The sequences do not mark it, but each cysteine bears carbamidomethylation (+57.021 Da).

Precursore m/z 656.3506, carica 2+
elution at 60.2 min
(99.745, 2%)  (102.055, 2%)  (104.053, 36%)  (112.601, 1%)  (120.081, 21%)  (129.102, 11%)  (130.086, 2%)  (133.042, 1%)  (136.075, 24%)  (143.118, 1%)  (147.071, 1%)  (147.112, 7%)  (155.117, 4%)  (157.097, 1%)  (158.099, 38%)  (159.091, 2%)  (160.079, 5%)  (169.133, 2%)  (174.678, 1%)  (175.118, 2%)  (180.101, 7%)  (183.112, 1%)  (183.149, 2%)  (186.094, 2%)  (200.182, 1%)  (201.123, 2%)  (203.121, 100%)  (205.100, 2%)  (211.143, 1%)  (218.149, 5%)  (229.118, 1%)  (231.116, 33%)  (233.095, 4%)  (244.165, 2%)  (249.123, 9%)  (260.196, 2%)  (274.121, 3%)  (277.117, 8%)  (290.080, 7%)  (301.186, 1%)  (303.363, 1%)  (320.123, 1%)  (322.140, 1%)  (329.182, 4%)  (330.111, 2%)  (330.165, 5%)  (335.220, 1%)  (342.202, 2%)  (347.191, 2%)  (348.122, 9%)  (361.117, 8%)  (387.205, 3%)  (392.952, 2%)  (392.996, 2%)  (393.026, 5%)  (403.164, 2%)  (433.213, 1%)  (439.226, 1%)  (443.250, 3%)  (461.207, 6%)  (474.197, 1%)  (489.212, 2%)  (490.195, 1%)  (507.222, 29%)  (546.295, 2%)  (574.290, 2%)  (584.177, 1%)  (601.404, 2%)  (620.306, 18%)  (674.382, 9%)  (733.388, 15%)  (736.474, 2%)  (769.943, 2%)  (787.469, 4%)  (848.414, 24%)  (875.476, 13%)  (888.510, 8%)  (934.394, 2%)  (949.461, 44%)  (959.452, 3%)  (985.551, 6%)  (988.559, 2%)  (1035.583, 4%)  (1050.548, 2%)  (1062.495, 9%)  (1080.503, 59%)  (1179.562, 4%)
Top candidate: FEFTIGNGSVIK (prob. 0.99)
Modifications: none
Theoretical neutral mass: 1310.6871 Da
Mass error: -0.3 ppm
Bond coverage: 6 of 11
Neutral mass: 1310.687 Da
Fragment annotation: 102.055 E immonium | 120.081 F immonium | 129.102 y1-H2O | 130.086 y1-NH3 | 147.112 y1 | 249.123 a2 | 260.196 y2 | 277.117 b2 | 329.182 y7-NH3^2 | 507.222 b4-H2O | 620.306 b5-H2O | 674.382 y7 | 787.469 y8 | 888.510 y9 | 1035.583 y10
Probably mixed in: MVMTDLLCEAK (2+), giving 218.149 y2 | 231.116 b2 | 347.191 y3 | 733.388 y6 | 848.414 y7 | 949.461 y8 | 1080.503 y9

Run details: Origin (species): Schistosoma mansoni. Digested with trypsin. Spectra from Q Exactive HF.